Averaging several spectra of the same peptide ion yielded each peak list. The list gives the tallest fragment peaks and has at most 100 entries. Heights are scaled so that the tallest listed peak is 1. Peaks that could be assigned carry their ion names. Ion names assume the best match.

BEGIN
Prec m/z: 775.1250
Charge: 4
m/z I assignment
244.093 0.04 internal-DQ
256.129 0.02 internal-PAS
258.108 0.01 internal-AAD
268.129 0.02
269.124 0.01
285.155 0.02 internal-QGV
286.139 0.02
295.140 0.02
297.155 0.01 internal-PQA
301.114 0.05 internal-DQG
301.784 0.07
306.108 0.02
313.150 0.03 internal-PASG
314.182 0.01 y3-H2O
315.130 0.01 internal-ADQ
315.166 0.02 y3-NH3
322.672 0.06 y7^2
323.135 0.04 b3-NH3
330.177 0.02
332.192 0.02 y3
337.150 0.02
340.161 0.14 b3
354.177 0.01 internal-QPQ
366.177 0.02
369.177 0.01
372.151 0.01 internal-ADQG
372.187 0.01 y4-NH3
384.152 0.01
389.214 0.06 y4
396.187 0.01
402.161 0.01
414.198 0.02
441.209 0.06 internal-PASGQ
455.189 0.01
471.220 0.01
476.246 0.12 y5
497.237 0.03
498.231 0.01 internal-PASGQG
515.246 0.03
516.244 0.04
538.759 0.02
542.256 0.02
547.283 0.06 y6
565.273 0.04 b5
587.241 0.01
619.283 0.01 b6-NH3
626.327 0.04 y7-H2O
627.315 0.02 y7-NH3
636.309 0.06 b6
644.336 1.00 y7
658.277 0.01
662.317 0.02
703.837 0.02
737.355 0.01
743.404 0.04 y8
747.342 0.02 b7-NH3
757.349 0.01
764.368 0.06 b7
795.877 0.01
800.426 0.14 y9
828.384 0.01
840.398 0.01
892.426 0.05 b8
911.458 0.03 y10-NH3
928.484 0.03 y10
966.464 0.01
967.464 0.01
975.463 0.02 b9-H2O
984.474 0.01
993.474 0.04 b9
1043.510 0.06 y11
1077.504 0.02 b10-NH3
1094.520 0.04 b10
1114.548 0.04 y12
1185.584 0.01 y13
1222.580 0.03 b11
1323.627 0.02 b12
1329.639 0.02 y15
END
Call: NPQPQAQQTTQTTTTAAGSAADQGVPASGQGK, 99%
Chemical formula: C125H205N41O51
Calculated monoisotopic mass: 3096.4708 Da
Matched intensity: 82%

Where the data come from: The sample analysed here came from Escherichia coli. For these spectra the fragmentation method was HCD.